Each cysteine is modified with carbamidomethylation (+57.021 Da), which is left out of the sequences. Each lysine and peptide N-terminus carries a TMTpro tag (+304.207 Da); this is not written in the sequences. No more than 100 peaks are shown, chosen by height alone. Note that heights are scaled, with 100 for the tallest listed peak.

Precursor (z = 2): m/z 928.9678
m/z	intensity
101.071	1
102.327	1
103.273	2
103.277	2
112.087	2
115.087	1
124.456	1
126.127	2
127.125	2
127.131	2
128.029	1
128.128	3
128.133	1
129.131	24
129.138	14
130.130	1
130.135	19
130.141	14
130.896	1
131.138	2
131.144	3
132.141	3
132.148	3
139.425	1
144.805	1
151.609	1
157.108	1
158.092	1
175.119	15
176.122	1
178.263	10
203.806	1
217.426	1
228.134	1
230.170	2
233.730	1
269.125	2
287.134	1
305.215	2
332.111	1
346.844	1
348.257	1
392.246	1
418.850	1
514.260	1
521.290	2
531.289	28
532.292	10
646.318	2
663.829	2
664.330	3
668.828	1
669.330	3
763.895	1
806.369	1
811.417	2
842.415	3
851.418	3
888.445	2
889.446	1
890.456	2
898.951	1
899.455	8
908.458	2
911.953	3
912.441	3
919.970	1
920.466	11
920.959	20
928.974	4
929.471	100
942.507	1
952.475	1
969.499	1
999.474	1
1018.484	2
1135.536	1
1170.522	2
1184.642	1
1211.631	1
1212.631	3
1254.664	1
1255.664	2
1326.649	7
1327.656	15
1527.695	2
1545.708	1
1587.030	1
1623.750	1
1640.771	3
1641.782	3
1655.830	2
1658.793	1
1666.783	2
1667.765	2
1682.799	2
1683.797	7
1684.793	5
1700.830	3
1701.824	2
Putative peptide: SEYRELEDGGLER 99%
Modifications: only the fixed ones; Share of listed intensity explained: 42%; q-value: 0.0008; Protein: Epoxide hydrolase 1 (Ephx1, Q9D379); Location: 335-347; Protein's organism: Mus musculus
Peak assignments: {"112.087": "imm. R-NH3", "126.127": "reporter ion", "127.125": "reporter ion", "127.131": "reporter ion", "128.128": "reporter ion", "128.133": "reporter ion", "129.131": "reporter ion", "129.138": "reporter ion", "130.130": "reporter ion", "130.135": "reporter ion", "130.141": "reporter ion", "131.138": "reporter ion", "131.144": "reporter ion", "132.141": "reporter ion", "132.148": "reporter ion", "157.108": "y1-H2O", "158.092": "y1-NH3", "175.119": "y1", "176.122": "y1 13C", "228.134": "GGL internal", "287.134": "y2-NH3", "305.215": "intact tag", "392.246": "b1", "514.260": "y5-NH3", "521.290": "b2", "531.289": "y5", "532.292": "y5 13C", "646.318": "y6", "663.829": "b8++", "664.330": "b8++ 13C", "668.828": "y11++", "888.445": "y8", "889.446": "y8 13C", "919.970": "parent-H2O++", "928.974": "parent++", "952.475": "b5-NH3", "969.499": "b5", "999.474": "y9-H2O", "1211.631": "b7", "1326.649": "b8"}

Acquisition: Biological source: Mus musculus. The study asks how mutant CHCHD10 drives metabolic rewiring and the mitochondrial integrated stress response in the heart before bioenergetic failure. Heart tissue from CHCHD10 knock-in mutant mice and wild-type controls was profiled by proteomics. The sample: material: heart. The peptides result from digestion with trypsin. Fragmentation by HCD; spectra measured on Orbitrap Fusion Lumos.